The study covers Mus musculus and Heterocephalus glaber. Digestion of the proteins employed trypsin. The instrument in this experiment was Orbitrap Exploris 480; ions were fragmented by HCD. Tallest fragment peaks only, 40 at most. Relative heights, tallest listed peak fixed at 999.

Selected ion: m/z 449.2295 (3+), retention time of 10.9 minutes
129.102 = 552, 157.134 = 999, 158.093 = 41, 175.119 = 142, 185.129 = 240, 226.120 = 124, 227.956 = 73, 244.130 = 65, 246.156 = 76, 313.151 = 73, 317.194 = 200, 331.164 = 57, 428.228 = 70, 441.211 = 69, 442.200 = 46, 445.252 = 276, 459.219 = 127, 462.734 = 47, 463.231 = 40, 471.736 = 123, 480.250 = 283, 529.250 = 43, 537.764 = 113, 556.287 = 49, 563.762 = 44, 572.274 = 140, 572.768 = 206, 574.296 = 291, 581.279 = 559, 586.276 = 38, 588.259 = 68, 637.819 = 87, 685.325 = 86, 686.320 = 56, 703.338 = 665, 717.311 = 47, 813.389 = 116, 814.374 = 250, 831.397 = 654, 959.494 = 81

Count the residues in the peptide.
It has 12 residues.

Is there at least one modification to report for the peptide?
No, none to report.

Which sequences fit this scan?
{"ALSDKQEEQAAR": "almost certain, 99%"}

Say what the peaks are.
157.134: a2
158.093: y1-NH3
175.119: y1
185.129: b2
244.130: internal-DK
246.156: y2
313.151: internal-SDK-H2O
317.194: y3
331.164: internal-SDK
428.228: y4-NH3
445.252: y4
459.219: internal-SDKQ
471.736: y8-NH3++
480.250: y8++
529.250: y9-NH3++
537.764: y9++
556.287: y5-H2O
572.274: y10-H2O++
572.768: y10-NH3++
574.296: y5
581.279: y10++
637.819: y11++
685.325: y6-H2O
703.338: y6
813.389: y7-H2O
814.374: y7-NH3
831.397: y7
959.494: y8

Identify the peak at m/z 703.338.
m/z 703.338 is identified as y6, representing the last 6 residues (EEQAAR), charge 1+.

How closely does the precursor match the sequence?
m/z calculated: 449.2284. Resulting error: +2.5 ppm.

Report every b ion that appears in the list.
b2.

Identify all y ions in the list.
y1, y2, y3, y4, y5, y6, y7, y8, y9, y10 and y11.